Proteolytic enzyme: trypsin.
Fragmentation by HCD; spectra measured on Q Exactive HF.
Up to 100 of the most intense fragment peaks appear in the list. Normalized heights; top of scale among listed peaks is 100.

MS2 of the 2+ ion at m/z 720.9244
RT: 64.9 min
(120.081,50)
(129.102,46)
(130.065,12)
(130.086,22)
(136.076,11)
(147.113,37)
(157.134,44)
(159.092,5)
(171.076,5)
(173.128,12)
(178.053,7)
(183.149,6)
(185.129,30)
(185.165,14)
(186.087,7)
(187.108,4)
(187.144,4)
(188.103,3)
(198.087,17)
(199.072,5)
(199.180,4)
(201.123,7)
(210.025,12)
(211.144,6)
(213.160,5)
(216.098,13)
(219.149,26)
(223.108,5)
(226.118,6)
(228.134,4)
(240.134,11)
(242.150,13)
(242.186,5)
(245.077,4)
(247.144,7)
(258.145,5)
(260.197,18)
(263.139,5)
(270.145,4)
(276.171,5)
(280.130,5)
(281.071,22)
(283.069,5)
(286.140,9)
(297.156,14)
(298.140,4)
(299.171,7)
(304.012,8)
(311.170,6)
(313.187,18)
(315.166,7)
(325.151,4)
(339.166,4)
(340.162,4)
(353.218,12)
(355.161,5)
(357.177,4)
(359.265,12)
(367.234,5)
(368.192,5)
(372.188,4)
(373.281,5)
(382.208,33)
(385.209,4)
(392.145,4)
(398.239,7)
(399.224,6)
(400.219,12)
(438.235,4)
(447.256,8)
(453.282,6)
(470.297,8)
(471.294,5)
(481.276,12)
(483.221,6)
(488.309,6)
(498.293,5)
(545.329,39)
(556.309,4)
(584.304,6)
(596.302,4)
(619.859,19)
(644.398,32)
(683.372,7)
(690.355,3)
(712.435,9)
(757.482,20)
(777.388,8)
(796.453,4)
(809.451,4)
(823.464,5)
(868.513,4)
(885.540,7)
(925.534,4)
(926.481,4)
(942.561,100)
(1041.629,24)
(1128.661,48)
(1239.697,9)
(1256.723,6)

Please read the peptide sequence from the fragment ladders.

The uncharged mass of the precursor at m/z 720.9244 (2+) is 1439.834 Da.

The y ions, taken from the C-terminus, build up from water plus a proton (19.018):
y1 147.113: +128.095 = K
y2 260.197: +113.084 = L/I
y3 359.265: +99.068 = V
y4 488.309: +129.044 = E
y5 545.329: +57.020 = G
y6 644.398: +99.069 = V
y7 757.482: +113.084 = L/I
y8 885.540: +128.058 = Q
y9 942.561: +57.021 = G
y10 1041.629: +99.068 = V
y11 1128.661: +87.032 = S
y12 1256.723: +128.062 = Q
Taking the last y ion from MH+ leaves 184.12 = a gap, perhaps A + L/I

b ladder (N-terminus first), start = proton (1.007):
b2 185.129: +184.122 = a gap, perhaps A + L/I
b3 313.187: +128.058 = Q
b4 400.219: +87.032 = S
b? 556.309: +156.090 = a gap, perhaps R, or G + V

What the steps support is [184.122]QSVGQLVGEVLK; they leave the rest open. L is written for L/I.

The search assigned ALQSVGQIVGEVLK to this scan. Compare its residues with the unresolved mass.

184.122 Da is AL, whose residues add up to 184.121.
Peptide mass: 1439.835 Da (calculated).

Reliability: 0.99
Labelled peaks:
| m/z | ion |
|---|---|
| 129.102 | y1-H2O |
| 130.086 | y1-NH3 |
| 147.113 | y1 |
| 157.134 | a2 |
| 185.129 | b2 |
| 185.165 | internal-IV-CO |
| 186.087 | internal-GQ |
| 187.108 | internal-SV |
| 188.103 | internal-QS-CO |
| 198.087 | internal-QS-H2O |
| 213.160 | internal-IV |
| 216.098 | internal-QS |
| 242.150 | internal-LQ |
| 242.186 | y2-H2O |
| 260.197 | y2 |
| 286.140 | internal-VGE |
| 297.156 | internal-QSV-H2O |
| 299.171 | internal-GQI |
| 313.187 | b3 |
| 315.166 | internal-QSV |
| 359.265 | y3 |
| 372.188 | internal-QSVG |
| 382.208 | b4-H2O |
| 385.209 | internal-VGEV |
| 398.239 | internal-VGQI |
| 399.224 | internal-IVGE |
| 400.219 | b4 |
| 470.297 | y4-H2O |
| 481.276 | b5-H2O |
| 488.309 | y4 |
| 545.329 | y5 |
| 556.309 | b6 |
| 619.859 | y12-H2O^2+ |
| 644.398 | y6 |
| 757.482 | y7 |
| 868.513 | y8-NH3 |
| 885.540 | y8 |
| 925.534 | y9-NH3 |
| 942.561 | y9 |
| 1041.629 | y10 |
| 1128.661 | y11 |
| 1239.697 | y12-NH3 |
| 1256.723 | y12 |